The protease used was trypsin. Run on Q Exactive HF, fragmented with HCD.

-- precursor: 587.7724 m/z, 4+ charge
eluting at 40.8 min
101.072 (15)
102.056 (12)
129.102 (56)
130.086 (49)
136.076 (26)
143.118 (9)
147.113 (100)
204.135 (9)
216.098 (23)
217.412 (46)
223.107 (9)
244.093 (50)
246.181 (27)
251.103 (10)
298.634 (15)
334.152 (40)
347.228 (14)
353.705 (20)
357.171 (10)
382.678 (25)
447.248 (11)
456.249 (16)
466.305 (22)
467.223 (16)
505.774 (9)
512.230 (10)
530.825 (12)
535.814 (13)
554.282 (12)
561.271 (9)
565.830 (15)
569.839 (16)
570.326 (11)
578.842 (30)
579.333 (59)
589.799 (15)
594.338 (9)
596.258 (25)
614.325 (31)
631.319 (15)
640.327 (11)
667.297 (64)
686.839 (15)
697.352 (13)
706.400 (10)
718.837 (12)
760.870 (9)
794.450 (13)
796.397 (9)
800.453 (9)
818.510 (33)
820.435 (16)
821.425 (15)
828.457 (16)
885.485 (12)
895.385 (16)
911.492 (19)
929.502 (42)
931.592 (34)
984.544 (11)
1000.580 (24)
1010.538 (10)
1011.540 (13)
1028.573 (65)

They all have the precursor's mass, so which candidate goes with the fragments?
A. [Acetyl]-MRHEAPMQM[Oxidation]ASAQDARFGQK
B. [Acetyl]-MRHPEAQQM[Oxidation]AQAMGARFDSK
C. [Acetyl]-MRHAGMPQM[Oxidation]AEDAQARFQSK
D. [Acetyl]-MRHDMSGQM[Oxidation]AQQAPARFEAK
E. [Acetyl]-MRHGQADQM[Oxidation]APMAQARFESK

A ([Acetyl]-MRHEAPMQM[Oxidation]ASAQDARFGQK). For the b and y ions, the match counts are 16 for A, 4 for B, 2 for C, 2 for D and 2 for E.

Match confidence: highly likely, 95%
Peak assignments: [(147.11, "y(1) +K"), (706.40, "y(6)"), (353.71, "y(6)(2+)"), (821.43, "y(7) +D"), (554.28, "y(10)(2+) +SAQ"), (589.80, "y(11)(2+) +A"), (561.27, "y(15)(3+)"), (467.22, "b(3) +[Acetyl]-MRH"), (596.26, "b(4) +E"), (298.63, "b(4)(2+)"), (667.30, "b(5) +A"), (334.15, "b(5)(2+)"), (223.11, "b(5)(3+)"), (382.68, "b(6)(2+) +P"), (895.39, "b(7) +M"), (512.23, "b(8)(2+) +Q"), (129.10, "y(1)-H2O"), (130.09, "y(1)-NH3"), (718.84, "y(13)-NH3(2+)"), (101.07, "immonium Q"), (102.06, "immonium E")]